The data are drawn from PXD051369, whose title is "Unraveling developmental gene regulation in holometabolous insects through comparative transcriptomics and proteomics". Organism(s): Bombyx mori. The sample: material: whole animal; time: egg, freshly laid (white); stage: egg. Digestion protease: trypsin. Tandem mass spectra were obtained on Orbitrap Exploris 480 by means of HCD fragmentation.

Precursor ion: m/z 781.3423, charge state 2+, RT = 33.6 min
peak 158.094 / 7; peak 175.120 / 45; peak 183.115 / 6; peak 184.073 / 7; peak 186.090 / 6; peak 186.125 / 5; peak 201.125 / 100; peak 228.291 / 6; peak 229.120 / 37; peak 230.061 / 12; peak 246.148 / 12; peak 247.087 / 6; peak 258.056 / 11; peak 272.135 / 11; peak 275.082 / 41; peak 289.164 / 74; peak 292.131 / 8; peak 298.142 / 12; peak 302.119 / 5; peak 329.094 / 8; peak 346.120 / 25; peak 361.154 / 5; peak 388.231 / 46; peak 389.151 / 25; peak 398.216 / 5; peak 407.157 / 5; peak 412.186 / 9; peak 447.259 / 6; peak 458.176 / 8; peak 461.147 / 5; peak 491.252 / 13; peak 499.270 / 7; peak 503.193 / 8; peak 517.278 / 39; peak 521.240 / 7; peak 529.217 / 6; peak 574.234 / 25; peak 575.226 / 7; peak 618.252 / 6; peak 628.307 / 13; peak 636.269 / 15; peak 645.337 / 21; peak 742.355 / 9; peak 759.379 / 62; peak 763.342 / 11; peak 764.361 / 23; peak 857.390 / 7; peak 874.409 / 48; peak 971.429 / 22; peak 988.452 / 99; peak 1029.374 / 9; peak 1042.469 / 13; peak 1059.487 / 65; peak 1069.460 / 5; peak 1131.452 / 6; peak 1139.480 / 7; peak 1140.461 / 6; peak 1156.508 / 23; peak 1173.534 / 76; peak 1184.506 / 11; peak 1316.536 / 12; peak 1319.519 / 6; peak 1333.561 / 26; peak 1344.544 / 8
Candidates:
* DLC[Carbamidomethyl]NANDNQEVNR: 99%
Modifications: carbamidomethylation on C3 | Molecular formula: C59H96N22O26S | Explained intensity: 78% | Cleavages seen: 11 of 12 | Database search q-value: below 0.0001 | Measured neutral mass: 1560.670 Da
Annotation: y1+ 175.120, y2+ 289.164, y3+ 388.231, y4+ 517.278, y5+ 645.337, y6+ 759.379, y7+ 874.409, y8+ 988.452, y9+ 1059.487, y10+ 1173.534, y11+ 1333.561, b2+ 229.120, b3+ 389.151, b4+ 503.193, b5+ 574.234, y1-NH3+ 158.094, y2-NH3+ 272.135, y4-H2O+ 499.270, y5-NH3+ 628.307, y6-NH3+ 742.355, y8-NH3+ 971.429, y9-NH3+ 1042.469, y9-H2O++ 521.240, y10-NH3+ 1156.508, y11-NH3+ 1316.536, a2+ 201.125, a3+ 361.154, internal NA 186.090, internal C[Carbamidomethyl]N-CO 247.087, internal C[Carbamidomethyl]N 275.082, internal C[Carbamidomethyl]NA 346.120